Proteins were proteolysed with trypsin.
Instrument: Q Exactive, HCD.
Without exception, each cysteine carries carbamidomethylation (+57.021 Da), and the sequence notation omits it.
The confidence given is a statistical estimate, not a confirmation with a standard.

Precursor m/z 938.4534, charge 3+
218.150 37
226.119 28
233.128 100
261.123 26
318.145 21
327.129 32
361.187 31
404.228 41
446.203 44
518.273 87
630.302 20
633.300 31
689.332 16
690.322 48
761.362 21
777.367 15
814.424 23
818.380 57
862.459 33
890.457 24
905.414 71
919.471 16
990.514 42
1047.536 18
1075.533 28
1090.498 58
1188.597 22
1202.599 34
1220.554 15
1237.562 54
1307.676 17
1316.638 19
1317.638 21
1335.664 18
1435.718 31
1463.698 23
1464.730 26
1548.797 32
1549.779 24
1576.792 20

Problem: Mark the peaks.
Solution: 218.150 [y2] | 404.228 [y3] | 518.273 [y4] | 633.300 [y5] | 690.322 [y6] | 761.362 [y7] | 818.380 [y8] | 905.414 [y9] | 1090.498 [y11] | 1237.562 [y12] | 226.119 [b3] | 446.203 [b5] | 990.514 [b9] | 1202.599 [b11] | 1316.638 [b12] | 1463.698 [b13] | 1576.792 [b14] | 1435.718 [a13] | 1548.797 [a14] | 233.128 [int. PY-CO] | 261.123 [int. PY] | 318.145 [int. GPY] | 327.129 [int. PDN] | 1317.638 [b12 iso1]

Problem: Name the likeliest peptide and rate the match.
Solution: AGPYGQLFRPDNFIFGQSGAGN(+0.98)NWAK
Confidence: 0.85
Could also be: AGPYGQLFRPDNFIFGQSGAGNN(+0.98)WAK (0.10)